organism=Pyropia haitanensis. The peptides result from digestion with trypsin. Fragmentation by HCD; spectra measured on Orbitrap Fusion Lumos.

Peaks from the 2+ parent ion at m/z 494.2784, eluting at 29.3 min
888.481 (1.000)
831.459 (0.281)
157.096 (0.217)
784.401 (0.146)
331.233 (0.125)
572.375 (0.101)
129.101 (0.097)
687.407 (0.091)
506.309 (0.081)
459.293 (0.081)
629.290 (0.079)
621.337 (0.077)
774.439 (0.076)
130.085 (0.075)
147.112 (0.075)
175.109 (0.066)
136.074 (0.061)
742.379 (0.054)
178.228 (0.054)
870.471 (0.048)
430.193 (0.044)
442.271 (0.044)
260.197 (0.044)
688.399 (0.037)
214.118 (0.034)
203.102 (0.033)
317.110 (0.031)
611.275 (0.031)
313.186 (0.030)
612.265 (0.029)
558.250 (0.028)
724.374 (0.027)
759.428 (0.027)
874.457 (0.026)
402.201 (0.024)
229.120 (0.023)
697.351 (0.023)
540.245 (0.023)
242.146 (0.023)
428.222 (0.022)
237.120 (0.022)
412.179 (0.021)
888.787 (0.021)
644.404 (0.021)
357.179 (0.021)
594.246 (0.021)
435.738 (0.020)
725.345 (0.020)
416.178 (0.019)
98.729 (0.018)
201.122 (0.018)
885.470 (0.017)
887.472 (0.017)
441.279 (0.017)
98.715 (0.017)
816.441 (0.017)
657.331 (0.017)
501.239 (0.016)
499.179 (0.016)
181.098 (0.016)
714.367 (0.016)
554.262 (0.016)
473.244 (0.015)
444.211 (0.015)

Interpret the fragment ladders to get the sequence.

The precursor has m/z 494.2784 and charge 2+, which gives a neutral mass of 986.542 Da.

The y-ion series, read from the C-terminus, with a start of 19.018 (water plus a proton):
y1 147.112: +128.094 = K
y2 260.197: +113.085 = L/I
y3 331.233: +71.036 = A
y4 459.293: +128.060 = Q
y5 572.375: +113.082 = L/I
y6 687.407: +115.032 = D
y7 774.439: +87.032 = S
y8 831.459: +57.020 = G
y9 888.481: +57.022 = G
Delta mass, final y ion to intact peptide (MH+): 99.07 = V

b series, read from the N-terminus, starting from a proton (1.007):
b ion 157.096: +156.089 = a gap that could be R, or G + V
b ion 214.118: +57.022 = G
b ion 416.178: +202.060 = a gap that could be A + M, or C + V, or D + S
b ion 657.331: +241.153 = a gap that could be L/I + Q
From the final b ion to the whole peptide (MH+ minus water): 312.21 = perhaps R + R

The sequence assigned to this spectrum is VGGSDLQALK, and its computed mass is 986.540 Da. These steps cannot tell L from I.

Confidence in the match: 99%
Fragment matches: y9 = 888.481; y8 = 831.459; b2 = 157.096; y3 = 331.233; y5 = 572.375; a2 = 129.101; y6 = 687.407; y4 = 459.293; y7 = 774.439; y1-NH3 = 130.085; y1 = 147.112; y9-H2O = 870.471; y4-NH3 = 442.271; y2 = 260.197; b3 = 214.118; internal GGSD = 317.110; internal LQA = 313.186; internal DL = 229.120; internal DLQ = 357.179; y9-H2O^2 = 435.738; b5 = 416.178; internal DL-CO = 201.122; y4-H2O = 441.279; b7 = 657.331; internal SDLQ = 444.211